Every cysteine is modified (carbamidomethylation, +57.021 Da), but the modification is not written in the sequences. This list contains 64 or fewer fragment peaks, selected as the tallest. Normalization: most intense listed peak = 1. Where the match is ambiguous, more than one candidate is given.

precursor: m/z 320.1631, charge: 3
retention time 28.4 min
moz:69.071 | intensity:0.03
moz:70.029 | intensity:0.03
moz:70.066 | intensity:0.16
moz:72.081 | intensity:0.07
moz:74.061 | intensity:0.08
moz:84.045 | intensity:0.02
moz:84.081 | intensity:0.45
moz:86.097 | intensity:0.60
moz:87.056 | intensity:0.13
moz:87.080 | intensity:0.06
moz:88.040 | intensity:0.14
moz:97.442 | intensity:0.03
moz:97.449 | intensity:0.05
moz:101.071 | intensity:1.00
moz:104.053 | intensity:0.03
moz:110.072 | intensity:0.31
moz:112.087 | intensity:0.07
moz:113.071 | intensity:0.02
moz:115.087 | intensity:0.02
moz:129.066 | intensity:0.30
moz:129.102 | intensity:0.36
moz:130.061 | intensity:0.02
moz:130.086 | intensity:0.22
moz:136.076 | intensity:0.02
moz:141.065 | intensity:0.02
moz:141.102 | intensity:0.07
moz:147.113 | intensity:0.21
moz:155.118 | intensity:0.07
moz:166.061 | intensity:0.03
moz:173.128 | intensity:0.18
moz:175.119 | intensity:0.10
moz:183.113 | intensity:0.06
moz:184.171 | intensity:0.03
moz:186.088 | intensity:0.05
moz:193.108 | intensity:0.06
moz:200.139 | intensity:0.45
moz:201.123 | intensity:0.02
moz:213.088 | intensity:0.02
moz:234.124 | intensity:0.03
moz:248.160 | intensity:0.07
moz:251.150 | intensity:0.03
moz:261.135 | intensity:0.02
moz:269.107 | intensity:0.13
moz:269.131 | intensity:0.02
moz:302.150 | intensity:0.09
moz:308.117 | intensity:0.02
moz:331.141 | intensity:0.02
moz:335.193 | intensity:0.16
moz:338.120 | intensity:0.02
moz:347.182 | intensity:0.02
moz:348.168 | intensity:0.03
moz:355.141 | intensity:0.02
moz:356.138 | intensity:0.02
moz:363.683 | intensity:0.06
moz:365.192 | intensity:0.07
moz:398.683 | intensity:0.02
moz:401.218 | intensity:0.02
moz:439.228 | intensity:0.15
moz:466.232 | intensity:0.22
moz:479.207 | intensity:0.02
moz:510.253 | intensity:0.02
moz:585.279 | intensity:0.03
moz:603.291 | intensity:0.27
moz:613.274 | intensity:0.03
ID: GANIHMSTK (prob. 0.99)
Formula: C39H67N13O13S; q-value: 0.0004; Protein match: Ankyrin-2 (Ank2, Q8C8R3); Position in protein: 685-693; Observed mass: 957.467 Da
Ions assigned: 101.071: a2, 86.097: Imm-L/I, 84.081: Imm-K-NH3, 129.102: y1-H2O, 110.072: Imm-H, 129.066: b2, 603.291: y5, 130.086: y1-NH3, 466.232: y4, 147.113: y1, 335.193: y3, 269.107: HM internal, 87.056: Imm-N, 302.150: y5++, 74.061: y1++, 248.160: y2, 365.192: NIH internal, 186.088: AN internal, 251.150: IH internal, 585.279: y5-H2O, 104.053: Imm-M, 356.138: HMS internal

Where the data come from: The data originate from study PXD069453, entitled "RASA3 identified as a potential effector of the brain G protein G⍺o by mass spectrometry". The sample was obtained from Mus musculus. Sample conditions: material: whole brain lysate immunoprecipitate; treatment: anti-Gαo IP, GTPγS; dose: 100 µM nucleotide; extract: gel plug in-gel tryptic digest. Cleaved with trypsin. Which instrument and fragmentation? Q Exactive Plus and HCD.